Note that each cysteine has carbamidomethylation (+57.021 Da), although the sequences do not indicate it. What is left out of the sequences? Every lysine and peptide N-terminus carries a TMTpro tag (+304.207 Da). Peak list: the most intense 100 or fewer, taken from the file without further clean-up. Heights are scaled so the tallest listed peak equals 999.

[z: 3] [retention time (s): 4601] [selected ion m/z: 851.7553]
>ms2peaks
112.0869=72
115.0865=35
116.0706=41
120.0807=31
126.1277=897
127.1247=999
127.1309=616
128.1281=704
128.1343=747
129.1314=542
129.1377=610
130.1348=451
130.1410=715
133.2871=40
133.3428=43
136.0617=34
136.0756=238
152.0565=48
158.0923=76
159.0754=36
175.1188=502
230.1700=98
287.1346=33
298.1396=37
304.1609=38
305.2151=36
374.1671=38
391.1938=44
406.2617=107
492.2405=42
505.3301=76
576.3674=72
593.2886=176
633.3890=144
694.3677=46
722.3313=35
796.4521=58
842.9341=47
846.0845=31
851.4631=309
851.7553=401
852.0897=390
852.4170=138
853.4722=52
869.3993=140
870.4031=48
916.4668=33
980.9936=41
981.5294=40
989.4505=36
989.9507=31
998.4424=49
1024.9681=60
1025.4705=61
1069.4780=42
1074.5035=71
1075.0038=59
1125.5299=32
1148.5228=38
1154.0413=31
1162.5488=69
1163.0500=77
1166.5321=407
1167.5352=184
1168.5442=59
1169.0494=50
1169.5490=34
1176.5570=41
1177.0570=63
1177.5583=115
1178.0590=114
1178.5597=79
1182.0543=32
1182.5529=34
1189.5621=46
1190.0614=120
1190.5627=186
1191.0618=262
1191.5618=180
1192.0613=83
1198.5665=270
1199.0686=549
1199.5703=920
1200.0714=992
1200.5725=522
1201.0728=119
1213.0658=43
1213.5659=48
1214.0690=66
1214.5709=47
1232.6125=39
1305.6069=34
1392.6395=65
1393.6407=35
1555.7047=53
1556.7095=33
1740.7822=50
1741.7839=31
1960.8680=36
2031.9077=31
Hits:
  TVAGYGQYSRPAEFETTSER - 99%
Mods: only the fixed ones; Formula: C105[13C]7H170N28[15N]2O38; Precursor error: -1.1 ppm; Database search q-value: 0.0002
Ions assigned: 112.09 imm. R-NH3; 120.08 imm. F; 126.13 reporter ion; 127.12 reporter ion; 127.13 reporter ion; 128.13 reporter ion; 128.13 reporter ion; 129.13 reporter ion; 129.14 reporter ion; 130.13 reporter ion; 130.14 reporter ion; 136.08 imm. Y; 158.09 y1-NH3+; 175.12 y1+; 287.13 y2-NH3+; 298.14 internal PAE; 304.16 y2+; 305.22 tag ion; 374.17 y3-NH3+; 391.19 y3+; 406.26 b1+; 492.24 y4+; 505.33 b2+; 576.37 b3+; 593.29 y5+; 633.39 b4+; 694.37 b10++; 722.33 y6+; 796.45 b5+; 842.93 b13++; 851.76 parent+++; 852.09 parent+++ iso1; 852.42 parent+++ iso2; 853.47 b6+; 869.40 y7+; 870.40 y7+ iso1; 916.47 b14++; 980.99 b15++; 981.53 b7+; 989.45 y17++; 989.95 y17++ iso1; 998.44 y8+; 1024.97 y18++; 1025.47 y18++ iso1; 1069.48 y9+; 1074.50 y19++; 1075.00 y19++ iso1; 1148.52 y10-H2O+; 1166.53 y10+; 1167.54 y10+ iso1; 1168.54 y10+ iso2; 1169.55 y10+ iso3; 1305.61 y11-NH3+; 1392.64 y12-NH3+; 1393.64 y12-NH3+ iso1; 1555.70 y13-NH3+; 1556.71 y13-NH3+ iso1; 1740.78 y15-NH3+; 1741.78 y15-NH3+ iso1; 1960.87 y17-NH3+; 2031.91 y18-NH3+

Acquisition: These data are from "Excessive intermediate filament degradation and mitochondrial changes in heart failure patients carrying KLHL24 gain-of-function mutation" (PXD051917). Sample from Homo sapiens. Digestion was done with trypsin. Tandem mass spectra were obtained on Orbitrap Exploris 480 by means of HCD fragmentation.